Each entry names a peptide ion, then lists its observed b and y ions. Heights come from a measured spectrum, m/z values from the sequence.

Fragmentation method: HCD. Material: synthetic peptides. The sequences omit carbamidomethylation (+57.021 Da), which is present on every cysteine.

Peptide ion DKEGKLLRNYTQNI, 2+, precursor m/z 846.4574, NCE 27
244.129	8	b2
246.145	13	y2
373.172	16	b3
374.203	10	y3
430.193	7	b4
475.251	7	y4
558.288	15	b5
659.859	13	b11²⁺
660.375	9	y11²⁺
671.372	9	b6
723.889	64	b12²⁺
724.896	20	y12²⁺
780.910	100	b13²⁺
784.456	8	b7
788.944	52	y13²⁺
908.458	15	y7
940.557	11	b8
1021.543	19	y8
1054.600	4	b9
1134.627	26	y9
1217.664	10	b10
1262.722	4	y10
1318.711	7	b11
1319.743	14	y11

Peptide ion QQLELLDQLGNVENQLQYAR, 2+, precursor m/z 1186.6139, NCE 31
175.119	21	y1
246.156	18	y2
257.124	30	b2
370.208	18	b3
409.219	28	y3
499.251	18	b4
537.278	26	y4
612.335	15	b5
650.362	19	y5
725.419	5	b6
778.421	11	y6
840.446	6	b7
892.464	31	y7
968.505	5	b8
1021.506	40	y8
1081.589	3	b9
1120.575	21	y9
1122.585	3	y19²⁺
1234.617	21	y10
1291.639	100	y11
1404.723	36	y12
1532.782	29	y13
1647.808	42	y14
1760.893	22	y15
1873.977	10	y16

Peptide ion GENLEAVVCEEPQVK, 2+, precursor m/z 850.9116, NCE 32
147.113	5	y1
187.071	18	b2
246.181	6	y2
301.114	53	b3
374.240	2	y3
414.198	13	b4
471.293	100	y4
543.241	7	b5
600.335	13	y5
614.278	11	b6
713.346	10	b7
729.378	10	y6
812.415	3	b8
822.401	11	y14²⁺
889.408	48	y7
988.477	73	y8
1087.545	38	y9
1158.582	51	y10
1287.625	29	y11
1400.709	4	y12

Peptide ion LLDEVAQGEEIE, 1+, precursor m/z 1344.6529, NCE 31
227.175	21	b2
261.145	11	y2
342.202	62	b3
471.245	100	b4
570.313	63	b5
576.251	15	y5
641.350	50	b6
704.310	26	y6
769.409	35	b7
775.347	24	y7
826.430	39	b8
955.473	16	b9
1084.516	16	b10

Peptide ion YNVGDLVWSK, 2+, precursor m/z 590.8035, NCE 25
147.113	3	y1
234.145	12	y2
278.114	100	b2
377.182	14	b3
420.224	23	y3
434.203	1	b4
452.250	3	y8²⁺
509.272	2	y9²⁺
519.293	10	y4
549.230	1	b5
632.377	10	y5
662.314	1	b6
747.404	10	y6
761.383	2	b7
804.425	61	y7
903.493	45	y8
1017.536	10	y9

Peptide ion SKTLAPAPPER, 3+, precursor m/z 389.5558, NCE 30
175.119	17	y1
201.111	2	y3²⁺
216.134	5	b2
249.637	45	y4²⁺
299.682	8	b6²⁺
304.162	3	y2
317.182	2	b3
333.682	4	y6²⁺
401.214	57	y3
430.266	4	b4
498.267	100	y4
501.303	41	b5
569.304	11	y5
598.356	2	b6
666.357	11	y6
669.393	7	b7

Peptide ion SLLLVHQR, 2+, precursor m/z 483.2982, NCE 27
175.119	7	y1
201.123	73	b2
270.156	8	y4²⁺
303.178	17	y2
314.207	62	b3
326.698	28	y5²⁺
383.240	85	y6²⁺
427.292	19	b4
439.782	13	y7²⁺
440.236	61	y3
526.360	6	b5
539.305	89	y4
652.389	100	y5
663.419	4	b6
765.473	83	y6
791.477	3	b7